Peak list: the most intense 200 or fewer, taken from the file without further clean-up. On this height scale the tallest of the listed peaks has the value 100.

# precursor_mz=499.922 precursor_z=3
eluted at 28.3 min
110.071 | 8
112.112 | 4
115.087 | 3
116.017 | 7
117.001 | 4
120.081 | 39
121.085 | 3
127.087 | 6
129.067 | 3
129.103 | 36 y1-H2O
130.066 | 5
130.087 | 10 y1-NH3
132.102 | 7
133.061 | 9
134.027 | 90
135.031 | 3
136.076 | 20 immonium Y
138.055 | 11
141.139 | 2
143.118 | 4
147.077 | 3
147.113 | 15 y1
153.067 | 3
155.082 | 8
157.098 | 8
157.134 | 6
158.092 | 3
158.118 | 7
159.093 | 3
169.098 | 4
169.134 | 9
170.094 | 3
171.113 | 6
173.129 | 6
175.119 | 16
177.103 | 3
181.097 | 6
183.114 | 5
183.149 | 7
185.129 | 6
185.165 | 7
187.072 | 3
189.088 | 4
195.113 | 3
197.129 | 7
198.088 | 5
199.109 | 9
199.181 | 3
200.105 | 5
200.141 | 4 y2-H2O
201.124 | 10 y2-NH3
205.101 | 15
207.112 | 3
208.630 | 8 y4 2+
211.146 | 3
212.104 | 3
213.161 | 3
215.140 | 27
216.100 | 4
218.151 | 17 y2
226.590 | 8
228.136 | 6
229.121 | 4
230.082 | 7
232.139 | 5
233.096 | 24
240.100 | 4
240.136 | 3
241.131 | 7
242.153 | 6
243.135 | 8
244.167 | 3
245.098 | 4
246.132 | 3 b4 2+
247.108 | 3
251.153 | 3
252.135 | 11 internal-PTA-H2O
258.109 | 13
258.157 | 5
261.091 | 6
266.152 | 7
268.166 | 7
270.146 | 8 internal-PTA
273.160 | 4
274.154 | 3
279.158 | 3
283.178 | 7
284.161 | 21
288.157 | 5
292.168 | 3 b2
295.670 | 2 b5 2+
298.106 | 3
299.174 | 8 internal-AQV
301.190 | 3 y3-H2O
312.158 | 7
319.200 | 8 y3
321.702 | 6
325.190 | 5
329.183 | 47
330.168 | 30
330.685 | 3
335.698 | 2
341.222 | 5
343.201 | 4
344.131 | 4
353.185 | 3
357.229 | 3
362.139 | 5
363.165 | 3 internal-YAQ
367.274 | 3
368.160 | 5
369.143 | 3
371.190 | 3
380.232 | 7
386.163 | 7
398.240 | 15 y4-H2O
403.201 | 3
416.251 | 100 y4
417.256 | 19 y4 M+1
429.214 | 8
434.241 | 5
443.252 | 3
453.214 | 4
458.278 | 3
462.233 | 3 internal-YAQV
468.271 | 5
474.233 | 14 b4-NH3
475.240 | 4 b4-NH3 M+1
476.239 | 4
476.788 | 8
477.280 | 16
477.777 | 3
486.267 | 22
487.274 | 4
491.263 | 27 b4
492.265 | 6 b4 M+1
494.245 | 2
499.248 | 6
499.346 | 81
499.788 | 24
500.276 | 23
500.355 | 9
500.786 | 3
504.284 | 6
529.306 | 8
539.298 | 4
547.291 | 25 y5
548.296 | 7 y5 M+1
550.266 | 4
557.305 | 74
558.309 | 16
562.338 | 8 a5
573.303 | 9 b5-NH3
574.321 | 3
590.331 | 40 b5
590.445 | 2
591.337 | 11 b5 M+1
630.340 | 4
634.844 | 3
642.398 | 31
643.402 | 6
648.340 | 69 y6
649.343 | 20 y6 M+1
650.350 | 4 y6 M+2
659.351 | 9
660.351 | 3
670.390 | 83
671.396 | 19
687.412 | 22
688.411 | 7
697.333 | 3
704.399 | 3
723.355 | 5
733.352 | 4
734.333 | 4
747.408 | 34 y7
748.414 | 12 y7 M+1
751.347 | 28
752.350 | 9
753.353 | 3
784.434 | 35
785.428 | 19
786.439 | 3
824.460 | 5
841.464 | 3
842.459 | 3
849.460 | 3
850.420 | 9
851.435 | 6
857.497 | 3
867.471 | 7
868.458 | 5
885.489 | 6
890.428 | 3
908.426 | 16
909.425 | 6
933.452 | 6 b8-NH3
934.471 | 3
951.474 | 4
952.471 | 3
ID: KYAQVC[+57.0215]VTMPTAK picked at isotope +1 - 30% / KYAQ[+0.9840]VC[+57.0215]VTMPTAK - 20%

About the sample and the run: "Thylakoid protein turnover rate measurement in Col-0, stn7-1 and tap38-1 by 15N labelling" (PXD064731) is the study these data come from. Species: Arabidopsis thaliana. Digested with trypsin. Acquisition: HCD on Orbitrap Exploris 240.